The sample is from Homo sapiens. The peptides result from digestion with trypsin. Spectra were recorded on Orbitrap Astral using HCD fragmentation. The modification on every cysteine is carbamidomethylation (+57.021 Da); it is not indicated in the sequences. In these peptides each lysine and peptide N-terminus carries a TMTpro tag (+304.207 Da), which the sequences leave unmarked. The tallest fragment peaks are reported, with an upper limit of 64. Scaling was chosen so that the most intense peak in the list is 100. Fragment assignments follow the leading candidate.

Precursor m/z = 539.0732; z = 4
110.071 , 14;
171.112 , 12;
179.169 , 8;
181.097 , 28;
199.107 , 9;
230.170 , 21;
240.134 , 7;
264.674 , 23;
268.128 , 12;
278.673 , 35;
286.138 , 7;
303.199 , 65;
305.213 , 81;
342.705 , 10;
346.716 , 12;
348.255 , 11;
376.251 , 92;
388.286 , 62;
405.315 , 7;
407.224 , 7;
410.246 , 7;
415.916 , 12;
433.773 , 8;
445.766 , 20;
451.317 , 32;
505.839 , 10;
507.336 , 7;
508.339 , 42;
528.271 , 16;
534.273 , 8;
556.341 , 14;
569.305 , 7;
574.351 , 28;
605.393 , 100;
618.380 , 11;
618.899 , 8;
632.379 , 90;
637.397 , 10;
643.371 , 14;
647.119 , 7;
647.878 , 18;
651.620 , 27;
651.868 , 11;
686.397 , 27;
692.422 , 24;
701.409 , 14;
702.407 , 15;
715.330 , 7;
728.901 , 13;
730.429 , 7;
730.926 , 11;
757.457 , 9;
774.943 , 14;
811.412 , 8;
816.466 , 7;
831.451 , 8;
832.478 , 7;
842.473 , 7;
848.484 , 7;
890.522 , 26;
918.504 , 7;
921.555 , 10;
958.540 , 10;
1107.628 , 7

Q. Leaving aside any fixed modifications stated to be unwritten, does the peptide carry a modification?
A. No modifications to list.

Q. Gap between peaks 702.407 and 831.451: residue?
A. A residue mass of 129.043, that of glutamate (E), matches the observed gap of 129.044.

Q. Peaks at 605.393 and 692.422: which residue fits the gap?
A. The observed gap, 87.029, agrees with the residue mass of serine (S), 87.032.

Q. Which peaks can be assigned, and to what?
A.
ion	m/z
y1 +K	451.317
y2 +G	508.339
y3 +P	605.393
y3++	303.199
y4 +S	692.422
y4++	346.716
y6 +PT	890.522
y6++	445.766
b1 +A	376.251
b3 +PT	574.351
b4 +Q	702.407
b5 +E	831.451
b6++ +K	632.379
b9++ +PTS	774.943
y10-NH3++	832.478
b3-H2O	556.341
a1	348.255
int PT-CO	171.112
int PT-H2O	181.097
int PT	199.107
int PTS-H2O	268.128
int PTS	286.138
whole tag	305.213

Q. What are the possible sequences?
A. APTQEKPTSPGK (confident, 99%)

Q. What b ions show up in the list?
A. b1, b3, b4, b5, b6 and b9.

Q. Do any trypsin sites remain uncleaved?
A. None.